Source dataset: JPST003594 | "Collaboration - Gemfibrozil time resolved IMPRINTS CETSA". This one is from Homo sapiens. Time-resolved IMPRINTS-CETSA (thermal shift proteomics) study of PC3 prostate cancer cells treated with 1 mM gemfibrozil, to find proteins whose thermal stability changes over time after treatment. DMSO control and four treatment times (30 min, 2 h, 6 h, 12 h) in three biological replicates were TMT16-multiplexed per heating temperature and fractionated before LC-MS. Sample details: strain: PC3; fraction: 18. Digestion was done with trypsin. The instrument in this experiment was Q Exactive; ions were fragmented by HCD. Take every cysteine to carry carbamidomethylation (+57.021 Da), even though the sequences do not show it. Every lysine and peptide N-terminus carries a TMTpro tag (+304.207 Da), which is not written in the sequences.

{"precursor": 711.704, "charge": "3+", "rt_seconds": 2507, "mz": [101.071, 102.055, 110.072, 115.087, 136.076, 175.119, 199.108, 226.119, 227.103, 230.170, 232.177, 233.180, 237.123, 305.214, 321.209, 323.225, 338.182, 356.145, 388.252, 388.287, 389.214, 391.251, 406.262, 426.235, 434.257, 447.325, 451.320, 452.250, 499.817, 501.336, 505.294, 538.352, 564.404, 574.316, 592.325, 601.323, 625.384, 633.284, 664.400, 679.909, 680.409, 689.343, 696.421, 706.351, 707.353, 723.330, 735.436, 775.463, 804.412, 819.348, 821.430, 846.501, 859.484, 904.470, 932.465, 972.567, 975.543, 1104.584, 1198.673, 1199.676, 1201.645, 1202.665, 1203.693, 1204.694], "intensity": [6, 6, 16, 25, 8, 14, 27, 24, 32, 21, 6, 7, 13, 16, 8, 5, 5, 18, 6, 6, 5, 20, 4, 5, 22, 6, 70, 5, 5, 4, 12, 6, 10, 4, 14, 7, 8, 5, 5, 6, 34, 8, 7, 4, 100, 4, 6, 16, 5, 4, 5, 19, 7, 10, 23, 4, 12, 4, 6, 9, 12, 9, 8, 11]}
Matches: {"EASDPQPEEAD(-18.01)GGLK": "highly likely, 85%"}
Chemical formula: C79[13C]14H147N19[15N]4O33
Calculated monoisotopic mass: 2132.0883 Da
Explained intensity: 59%
From protein: F-actin-capping protein subunit alpha-1 (CAPZA1, P52907)
Position in protein: 104-118
Taxon: Homo sapiens
Order not shown by the fragments: D11-G13
Matched peaks: [(451.320, "y1"), (564.404, "y2"), (775.463, "y5"), (846.501, "y6"), (975.543, "y7"), (1104.584, "y8"), (1201.645, "y9"), (601.323, "y9^2"), (434.257, "b1"), (505.294, "b2"), (592.325, "b3"), (707.353, "b4"), (804.412, "b5"), (932.465, "b6"), (574.316, "b3-H2O"), (689.343, "b4-H2O"), (406.262, "a1"), (904.470, "a6"), (199.108, "int. PE-CO"), (226.119, "int. PQ"), (227.103, "int. PE"), (356.145, "int. PEE"), (101.071, "Q immonium"), (102.055, "E immonium"), (305.214, "tag ion")]